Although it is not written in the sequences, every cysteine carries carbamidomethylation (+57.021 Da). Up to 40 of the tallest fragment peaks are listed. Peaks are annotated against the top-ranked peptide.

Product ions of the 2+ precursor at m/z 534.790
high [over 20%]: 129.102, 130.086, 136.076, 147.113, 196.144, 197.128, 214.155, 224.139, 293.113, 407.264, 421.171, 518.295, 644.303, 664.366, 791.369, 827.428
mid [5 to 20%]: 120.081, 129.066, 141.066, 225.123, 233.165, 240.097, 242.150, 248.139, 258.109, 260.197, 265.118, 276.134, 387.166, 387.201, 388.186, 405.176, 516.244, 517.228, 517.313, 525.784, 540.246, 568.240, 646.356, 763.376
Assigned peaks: 120.081 [immonium F]; 129.102 [y1-H2O]; 130.086 [y1-NH3]; 136.076 [immonium Y]; 147.113 [y1]; 214.155 [a2]; 224.139 [b2-H2O]; 225.123 [b2-NH3]; 240.097 [int. EQ-H2O]; 242.150 [b2]; 248.139 [int. QF-CO]; 258.109 [int. EQ]; 260.197 [y2]; 265.118 [int. YE-CO]; 276.134 [int. QF]; 293.113 [int. YE]; 387.166 [int. EQF-H2O]; 387.201 [b3-H2O]; 388.186 [b3-NH3]; 405.176 [int. EQF]; 407.264 [y3]; 421.171 [int. YEQ]; 516.244 [b4-H2O]; 517.228 [b4-NH3]; 517.313 [y4-H2O]; 518.295 [y4-NH3]; 525.784 [parent-H2O²⁺]; 568.240 [int. YEQF]; 644.303 [b5-H2O]; 646.356 [y5-H2O]; 664.366 [y5]; 791.369 [b6-H2O]; 827.428 [y6]
Proposed peptide: QLYEQFIK
Match confidence: 0.99
Chemical formula: C51H77N11O14; Intensity explained: 85%; Protein match: Synaptonemal complex protein 3 (SYCP3, Q8IZU3); Observed mass: 1067.565 Da; Residues whose order the peaks leave open: Q1-L2, E4-Q5

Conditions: The sample analysed here came from Homo sapiens. A draft map of the human proteome built by deep proteomic profiling of 30 histologically normal human samples: 17 adult tissues, 7 fetal tissues and 6 purified primary blood cell types. Each sample was fractionated at protein level (SDS-PAGE gel) or peptide level (basic reversed-phase), and each fraction was analysed by high-resolution LC-MS/MS on two Orbitrap instruments. Sample conditions: clinical group: histologically normal; time: fetal; material: ovary; extract: basic reversed-phase peptide fractionation; method: basic reversed-phase fractionation, LTQ Orbitrap Elite; fraction: 23. Peptides were produced with trypsin as the protease. Ion dissociation was performed by HCD.